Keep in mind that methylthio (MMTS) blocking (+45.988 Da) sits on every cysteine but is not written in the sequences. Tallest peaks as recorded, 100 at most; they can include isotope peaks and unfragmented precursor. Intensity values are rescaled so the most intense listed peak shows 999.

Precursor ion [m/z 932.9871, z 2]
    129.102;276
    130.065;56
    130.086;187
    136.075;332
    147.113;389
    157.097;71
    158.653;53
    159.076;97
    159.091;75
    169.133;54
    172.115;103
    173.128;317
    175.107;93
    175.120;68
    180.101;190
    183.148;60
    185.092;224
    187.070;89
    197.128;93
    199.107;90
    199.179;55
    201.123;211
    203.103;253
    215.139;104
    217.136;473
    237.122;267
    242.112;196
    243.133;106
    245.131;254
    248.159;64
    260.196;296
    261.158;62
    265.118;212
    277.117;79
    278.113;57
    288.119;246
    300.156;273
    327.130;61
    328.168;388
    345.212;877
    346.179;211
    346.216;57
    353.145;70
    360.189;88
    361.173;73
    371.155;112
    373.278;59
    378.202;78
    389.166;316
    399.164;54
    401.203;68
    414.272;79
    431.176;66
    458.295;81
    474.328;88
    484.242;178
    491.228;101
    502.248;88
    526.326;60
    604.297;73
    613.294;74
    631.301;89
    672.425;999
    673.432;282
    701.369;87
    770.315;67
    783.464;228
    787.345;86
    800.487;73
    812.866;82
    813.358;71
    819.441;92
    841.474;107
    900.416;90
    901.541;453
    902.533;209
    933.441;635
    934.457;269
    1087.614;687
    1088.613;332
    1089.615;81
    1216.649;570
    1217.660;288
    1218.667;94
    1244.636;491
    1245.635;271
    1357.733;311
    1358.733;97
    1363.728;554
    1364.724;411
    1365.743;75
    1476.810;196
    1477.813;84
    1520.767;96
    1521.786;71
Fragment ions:
147.113 → y1 +K
260.196 → y2 +L
373.278 → y3 +I
474.328 → y4 +T
672.425 → y6 +PT
800.487 → y7 +Q
901.541 → y8 +T
1087.614 → y9 +W
1216.649 → y10 +E
1363.728 → y11 +F
1476.810 → y12 +L
203.103 → b2 +TT
389.166 → b4 +GE
502.248 → b5 +L
129.102 → y1-H2O
130.086 → y1-NH3
783.464 → y7-NH3
185.092 → b2-H2O
242.112 → b3-H2O
371.155 → b4-H2O
484.242 → b5-H2O
631.301 → b6-H2O
175.107 → a2
361.173 → a4
159.076 → internal-TG
187.070 → internal-GE
197.128 → internal-TI-H2O
199.107 → internal-PT
215.139 → internal-TI
243.133 → internal-EL
261.158 → internal-LF
277.117 → internal-FE
288.119 → internal-TGE
300.156 → internal-GEL
401.203 → internal-TGEL
526.326 → internal-PTTIL
159.091 → imm W
673.432 → y6 isotope
1088.613 → y9 isotope
1089.615 → y9 2nd isotope
1217.660 → y10 isotope
1218.667 → y10 2nd isotope
1364.724 → y11 isotope
1477.813 → y12 isotope
Leading candidate: TTGELFEWTQPTTILK [99%]
PTMs: none
Elemental formula: C86H133N19O27
Precursor mass error: -1.2 ppm
Matched intensity: 53%
Backbone bonds with an ion: 12 of 15
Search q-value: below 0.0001
Observed mass: 1863.960 Da

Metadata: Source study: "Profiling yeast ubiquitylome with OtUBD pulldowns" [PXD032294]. Sample: Saccharomyces cerevisiae. The sample: material: whole cell lysate, affinity pulldown eluate; medium: YPD; time: mid-exponential phase. Digest: trypsin. Spectra from Q Exactive.